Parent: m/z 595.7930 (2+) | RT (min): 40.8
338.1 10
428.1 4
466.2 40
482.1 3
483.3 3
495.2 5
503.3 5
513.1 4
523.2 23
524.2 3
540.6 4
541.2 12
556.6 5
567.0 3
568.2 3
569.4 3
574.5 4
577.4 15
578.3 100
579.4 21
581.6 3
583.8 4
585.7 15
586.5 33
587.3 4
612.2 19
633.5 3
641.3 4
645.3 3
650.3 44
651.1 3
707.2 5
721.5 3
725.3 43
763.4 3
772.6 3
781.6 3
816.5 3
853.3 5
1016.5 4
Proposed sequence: [Gln->pyro-Glu]-QNDSIAIQYR
Posterior probability: 0.99
Competing matches: none
Modified residues: cyclisation to pyroglutamate on the N-terminus; Precursor error: -1.1 ppm; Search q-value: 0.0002; Neutral mass: 1189.571 Da; Order taken from the database: Q1-N2, D3-S4
Peaks accounted for: 338.1 = y2 +YR | 466.2 = y3 +Q | 650.3 = y5 +AI | 763.4 = y6 +I | 483.3 = y8^2 +DS | 428.1 = b4 | 541.2 = b5 +I | 612.2 = b6 +A | 725.3 = b7 +I | 853.3 = b8 +Q | 1016.5 = b9 +Y | 523.2 = b5-H2O | 707.2 = b7-H2O | 586.5 = precursor-H2O^2

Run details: Recorded for this sample: run type: fraction series; organism: Methanosaeta and Candidatus Velamenicoccus archaeovorus (enrichment culture); material: cells; medium: methanogenic medium with limonene as carbon source; extract: 10 000 S pellet (10kS cells); fraction: gel slice 01. Proteins were cut into peptides with trypsin. Measured on LTQ Orbitrap Velos (CID). The fragment scans are low resolution (about ±0.5 m/z).